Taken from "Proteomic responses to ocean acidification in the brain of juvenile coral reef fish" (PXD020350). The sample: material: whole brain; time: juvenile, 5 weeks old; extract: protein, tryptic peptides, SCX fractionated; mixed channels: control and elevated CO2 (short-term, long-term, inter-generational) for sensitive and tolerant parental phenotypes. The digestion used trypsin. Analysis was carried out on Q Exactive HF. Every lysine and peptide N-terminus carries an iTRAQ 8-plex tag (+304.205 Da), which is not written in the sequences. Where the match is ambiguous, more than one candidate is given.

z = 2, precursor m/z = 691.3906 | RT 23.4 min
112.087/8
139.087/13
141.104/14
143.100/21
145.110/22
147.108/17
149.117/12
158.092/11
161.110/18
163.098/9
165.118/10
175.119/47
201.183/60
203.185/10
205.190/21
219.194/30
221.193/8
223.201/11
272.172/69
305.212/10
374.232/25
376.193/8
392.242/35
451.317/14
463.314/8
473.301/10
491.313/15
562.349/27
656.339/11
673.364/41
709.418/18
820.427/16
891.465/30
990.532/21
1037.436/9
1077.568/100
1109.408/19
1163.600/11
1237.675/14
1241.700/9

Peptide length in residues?
Residues: 11.

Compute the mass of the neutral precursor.
1380.767 Da [(m/z − 1.00728) × 2].

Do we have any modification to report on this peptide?
No, there is none to report.

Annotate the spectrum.
175.12 is y1; 376.19 is y4; 673.36 is y7; 820.43 is y8; 891.47 is y9; 990.53 is y10; 392.24 is b1; 491.31 is b2; 562.35 is b3; 709.42 is b4; 158.09 is y1-NH3; 656.34 is y7-NH3; 473.30 is b2-H2O; 463.31 is a2; 112.09 is imm. R-NH3; 305.21 is tag ion

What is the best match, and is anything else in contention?
SVAFPSIGSGR
ID confidence: 99%

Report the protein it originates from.
MacroH2A.1 histone (A0A3Q1FLJ8), residues 305 to 315; number of other genes with the same peptide: 1.

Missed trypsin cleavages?
Count: 0.